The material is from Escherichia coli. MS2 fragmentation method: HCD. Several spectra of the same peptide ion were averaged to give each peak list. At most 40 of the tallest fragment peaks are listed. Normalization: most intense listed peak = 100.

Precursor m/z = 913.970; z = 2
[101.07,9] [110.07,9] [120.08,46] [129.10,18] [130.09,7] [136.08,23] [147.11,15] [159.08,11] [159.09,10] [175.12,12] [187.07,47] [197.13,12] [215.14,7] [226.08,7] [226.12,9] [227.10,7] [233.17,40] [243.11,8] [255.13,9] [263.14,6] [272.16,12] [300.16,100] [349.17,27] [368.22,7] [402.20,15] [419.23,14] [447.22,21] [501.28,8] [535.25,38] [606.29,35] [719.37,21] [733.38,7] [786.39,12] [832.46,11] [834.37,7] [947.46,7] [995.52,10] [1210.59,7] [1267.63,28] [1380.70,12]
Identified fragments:
ion	m/z
y(1)	147.11
y(3)	349.17
y(4)	535.25
y(5)	606.29
y(6)	719.37
y(7)	832.46
y(11)	1267.63
b(2)	187.07
b(3)	300.16
b(4)	447.22
y(1)-H2O	129.10
y(1)-NH3	130.09
a(2)	159.08
a(3)	272.16
a(4)	419.23
immonium Q	101.07
immonium F	120.08
immonium Y	136.08
immonium W	159.09
Possible sequences:
- GELFIGSQYLLAWSDK 99%
Modifications: none
Calculated monoisotopic mass: 1825.9251 Da
Share of listed intensity explained: 69%
Source protein: Thymidine kinase (tdk, P23331)
Residues: 122-137